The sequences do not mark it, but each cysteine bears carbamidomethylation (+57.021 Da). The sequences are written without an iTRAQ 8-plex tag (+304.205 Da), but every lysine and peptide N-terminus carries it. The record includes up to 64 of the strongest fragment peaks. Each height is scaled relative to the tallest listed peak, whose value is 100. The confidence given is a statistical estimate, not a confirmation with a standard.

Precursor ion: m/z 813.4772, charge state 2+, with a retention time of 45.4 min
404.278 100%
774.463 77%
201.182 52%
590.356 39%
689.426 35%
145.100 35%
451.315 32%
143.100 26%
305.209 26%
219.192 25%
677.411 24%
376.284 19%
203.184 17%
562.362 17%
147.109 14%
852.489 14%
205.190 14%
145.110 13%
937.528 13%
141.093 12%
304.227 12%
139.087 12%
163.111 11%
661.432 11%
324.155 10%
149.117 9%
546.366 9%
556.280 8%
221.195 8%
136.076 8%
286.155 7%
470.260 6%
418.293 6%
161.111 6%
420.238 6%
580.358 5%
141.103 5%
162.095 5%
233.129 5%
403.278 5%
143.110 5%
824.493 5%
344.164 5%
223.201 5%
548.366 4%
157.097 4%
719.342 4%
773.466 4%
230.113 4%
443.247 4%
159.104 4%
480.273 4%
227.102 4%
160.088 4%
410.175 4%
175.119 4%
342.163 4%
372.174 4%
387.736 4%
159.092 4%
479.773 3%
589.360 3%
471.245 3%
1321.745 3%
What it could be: {"VWVYPPEK": 0.99}
Elemental formula: C65[13C]14H120N16[15N]2O18 | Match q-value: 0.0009 | Protein: Hemopexin (HPX, P02790) | Location: 116-123 | Organism: Homo sapiens | Observed mass: 1624.940 Da
Marked peaks:
m/z 404.278: b1
m/z 774.463: y4
m/z 590.356: b2
m/z 689.426: b3
m/z 451.315: y1
m/z 305.209: intact tag
m/z 677.411: y3
m/z 376.284: a1
m/z 562.362: a2
m/z 852.489: b4
m/z 937.528: y5
m/z 661.432: a3
m/z 324.155: int PPE
m/z 136.076: immonium Y
m/z 286.155: int WV
m/z 580.358: y2
m/z 824.493: a4
m/z 227.102: int PE
m/z 387.736: y4++
m/z 159.092: immonium W

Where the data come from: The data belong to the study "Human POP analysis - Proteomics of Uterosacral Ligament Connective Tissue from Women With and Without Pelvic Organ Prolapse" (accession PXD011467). Organism(s): Homo sapiens. Conditions of this sample: material: uterosacral ligament connective tissue. Protease for the digest: trypsin. Which instrument? Q Exactive.